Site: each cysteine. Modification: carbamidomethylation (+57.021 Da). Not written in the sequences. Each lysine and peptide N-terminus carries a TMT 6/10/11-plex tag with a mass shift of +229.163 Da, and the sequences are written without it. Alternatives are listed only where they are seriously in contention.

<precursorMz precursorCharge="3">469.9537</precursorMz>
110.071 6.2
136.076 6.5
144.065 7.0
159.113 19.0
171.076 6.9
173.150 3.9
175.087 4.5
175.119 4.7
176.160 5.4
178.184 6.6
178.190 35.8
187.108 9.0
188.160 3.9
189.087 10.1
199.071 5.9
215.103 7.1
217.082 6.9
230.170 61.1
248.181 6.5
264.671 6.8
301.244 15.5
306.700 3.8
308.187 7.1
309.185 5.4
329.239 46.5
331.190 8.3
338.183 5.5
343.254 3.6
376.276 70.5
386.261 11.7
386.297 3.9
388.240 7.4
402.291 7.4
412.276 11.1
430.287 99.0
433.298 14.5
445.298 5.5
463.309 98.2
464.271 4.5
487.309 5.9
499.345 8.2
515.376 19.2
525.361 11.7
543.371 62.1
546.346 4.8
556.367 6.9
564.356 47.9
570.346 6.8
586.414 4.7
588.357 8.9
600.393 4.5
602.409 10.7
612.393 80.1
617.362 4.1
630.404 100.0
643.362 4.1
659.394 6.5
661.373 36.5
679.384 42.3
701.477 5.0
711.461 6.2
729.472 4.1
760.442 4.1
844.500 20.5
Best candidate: VTISVDTSK
Reliability: confident, 99%
Not ruled out: none
Calculated monoisotopic mass: 1406.8386 Da; Precursor mass error: +0.4 ppm; Matched intensity: 81%; Precursor neutral mass: 1406.839 Da; Stretches of unproven order: none
Annotation:
159.113: internal-SV-CO
171.076: internal-TS-H2O
187.108: internal-SV
189.087: internal-TS
199.071: internal-DT-H2O
215.103: internal-VD
217.082: internal-DT
230.170: cleaved tag
301.244: a1
329.239: b1
331.190: y4-H2O^2+
376.276: y1
402.291: a2
412.276: b2-H2O
430.287: b2
445.298: y2-H2O
463.309: y2
515.376: a3
525.361: b3-H2O
543.371: b3
546.346: y3-H2O
564.356: y3
602.409: a4
612.393: b4-H2O
630.404: b4
661.373: y4-H2O
679.384: y4
701.477: a5
711.461: b5-H2O
729.472: b5
760.442: y5-H2O
844.500: b6

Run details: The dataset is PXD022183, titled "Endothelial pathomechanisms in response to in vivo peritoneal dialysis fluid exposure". The sample originates from Homo sapiens. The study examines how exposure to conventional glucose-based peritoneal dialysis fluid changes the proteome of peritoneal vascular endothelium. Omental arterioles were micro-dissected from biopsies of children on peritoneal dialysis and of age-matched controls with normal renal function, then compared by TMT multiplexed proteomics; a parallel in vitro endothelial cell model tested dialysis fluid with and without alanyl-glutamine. Proteins were subjected to digestion with trypsin. The peptide ions were fragmented by HCD; the mass spectrometer was Q Exactive.